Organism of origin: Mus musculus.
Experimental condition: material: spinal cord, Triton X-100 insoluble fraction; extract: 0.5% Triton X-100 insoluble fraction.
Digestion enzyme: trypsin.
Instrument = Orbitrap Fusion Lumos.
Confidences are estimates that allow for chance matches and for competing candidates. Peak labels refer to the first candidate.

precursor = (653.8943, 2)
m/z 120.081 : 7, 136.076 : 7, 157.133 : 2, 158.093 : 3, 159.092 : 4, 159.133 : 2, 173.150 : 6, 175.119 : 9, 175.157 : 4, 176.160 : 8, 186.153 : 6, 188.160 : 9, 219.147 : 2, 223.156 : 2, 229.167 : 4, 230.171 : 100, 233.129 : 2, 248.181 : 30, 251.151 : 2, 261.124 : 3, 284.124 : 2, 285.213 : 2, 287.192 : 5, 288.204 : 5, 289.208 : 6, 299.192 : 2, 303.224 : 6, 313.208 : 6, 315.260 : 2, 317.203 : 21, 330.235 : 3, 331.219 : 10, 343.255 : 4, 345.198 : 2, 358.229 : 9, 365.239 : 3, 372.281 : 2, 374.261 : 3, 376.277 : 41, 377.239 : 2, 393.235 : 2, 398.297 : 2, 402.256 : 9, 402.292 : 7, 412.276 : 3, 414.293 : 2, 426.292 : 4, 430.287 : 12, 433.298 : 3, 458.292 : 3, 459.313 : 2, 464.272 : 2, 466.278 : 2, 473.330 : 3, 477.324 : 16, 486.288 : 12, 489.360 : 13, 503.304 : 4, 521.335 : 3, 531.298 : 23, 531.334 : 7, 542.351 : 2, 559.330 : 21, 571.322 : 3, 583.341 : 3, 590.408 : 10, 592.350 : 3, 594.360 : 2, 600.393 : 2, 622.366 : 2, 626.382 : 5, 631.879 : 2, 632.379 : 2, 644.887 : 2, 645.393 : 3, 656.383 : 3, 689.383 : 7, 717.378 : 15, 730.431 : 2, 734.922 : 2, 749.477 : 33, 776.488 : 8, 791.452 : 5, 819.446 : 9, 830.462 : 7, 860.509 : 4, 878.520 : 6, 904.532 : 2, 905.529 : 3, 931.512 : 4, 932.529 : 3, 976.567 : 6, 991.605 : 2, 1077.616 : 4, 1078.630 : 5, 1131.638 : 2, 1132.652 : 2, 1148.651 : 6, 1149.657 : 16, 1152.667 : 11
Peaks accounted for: 376.277 y1, 477.324 y2, 590.408 y3, 776.488 y4, 905.529 y5, 976.567 y6, 331.219 b1, 402.256 b2, 531.298 b3, 717.378 b4, 830.462 b5, 931.512 b6, 459.313 y2-H2O, 303.224 a1, 374.261 a2, 503.304 a3, 689.383 a4, 644.887 precursor-H2O^2+, 159.092 imm W, 230.171 whole tag, 645.393 precursor-H2O^2+ isotope
ID: [+229.1629]-TAEWLTK[+229.1629] - near certain
Formula: C55[13C]8H101N11[15N]2O16
Monoisotopic mass: 1305.7698 Da
Intensity explained: 40%
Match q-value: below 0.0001
Measured neutral mass: 1305.774 Da
Residues the ladder does not order: none
Further peaks fit a co-eluting peptide: [+229.1629]-SIEPYLK[+229.1629] (2+, m/z 654.40): 430.287 b2, 489.360 y2, 559.330 b3, 656.383 b4, 749.477 y4, 819.446 b5, 878.520 y5, 932.529 b6, 991.605 y6